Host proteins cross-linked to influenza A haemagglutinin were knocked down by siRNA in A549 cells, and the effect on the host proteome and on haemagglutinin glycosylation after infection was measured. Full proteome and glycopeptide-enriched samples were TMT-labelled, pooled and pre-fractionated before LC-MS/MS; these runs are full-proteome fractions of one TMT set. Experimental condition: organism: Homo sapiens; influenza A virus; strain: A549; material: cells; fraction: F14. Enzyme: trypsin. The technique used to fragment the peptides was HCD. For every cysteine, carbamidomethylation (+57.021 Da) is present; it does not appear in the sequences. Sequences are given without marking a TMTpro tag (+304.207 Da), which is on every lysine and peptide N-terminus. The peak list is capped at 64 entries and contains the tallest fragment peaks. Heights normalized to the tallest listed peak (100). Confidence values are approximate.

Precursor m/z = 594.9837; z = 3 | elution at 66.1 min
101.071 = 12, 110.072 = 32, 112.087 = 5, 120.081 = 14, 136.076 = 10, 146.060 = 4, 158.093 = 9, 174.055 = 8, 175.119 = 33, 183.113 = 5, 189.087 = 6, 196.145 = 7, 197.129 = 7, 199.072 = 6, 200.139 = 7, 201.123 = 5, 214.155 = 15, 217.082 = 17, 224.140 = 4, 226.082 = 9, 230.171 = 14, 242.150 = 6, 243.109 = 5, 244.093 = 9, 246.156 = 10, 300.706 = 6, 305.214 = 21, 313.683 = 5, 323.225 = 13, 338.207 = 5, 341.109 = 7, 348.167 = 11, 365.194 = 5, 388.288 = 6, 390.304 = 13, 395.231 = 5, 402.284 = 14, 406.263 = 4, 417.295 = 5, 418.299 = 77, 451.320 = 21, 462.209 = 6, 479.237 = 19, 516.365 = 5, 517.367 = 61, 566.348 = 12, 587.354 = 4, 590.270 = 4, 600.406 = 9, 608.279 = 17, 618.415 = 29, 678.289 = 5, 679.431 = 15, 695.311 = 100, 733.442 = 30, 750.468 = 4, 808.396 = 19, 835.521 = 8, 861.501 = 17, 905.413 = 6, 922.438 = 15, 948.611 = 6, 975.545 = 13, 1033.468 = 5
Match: LVTDQNISENW(+3.99)R (prob. 0.90)
Modifications: oxidation to kynurenine on W11; Cleavages seen: 11 of 11; Protein: Low molecular weight phosphotyrosine protein phosphatase (ACP1, P24666); Observed mass: 1781.929 Da; Residues whose order the peaks leave open: none
Matched peaks: 101.071 [immonium Q], 112.087 [immonium R-NH3], 158.093 [y1-NH3], 175.119 [y1], 183.113 [int VT-H2O], 189.087 [int TD-CO], 199.072 [int TD-H2O], 201.123 [int VT], 217.082 [int TD], 243.109 [int QN], 244.093 [int DQ], 305.214 [tag ion], 348.167 [y2-NH3], 365.194 [y2], 390.304 [a1], 418.299 [b1], 462.209 [y3-NH3], 479.237 [y3], 517.367 [b2], 590.270 [y4-H2O], 600.406 [b3-H2O], 608.279 [y4], 618.415 [b3], 678.289 [y5-NH3], 695.311 [y5], 733.442 [b4], 808.396 [y6], 861.501 [b5], 905.413 [y7-NH3], 922.438 [y7], 975.545 [b6], 1033.468 [y8-NH3]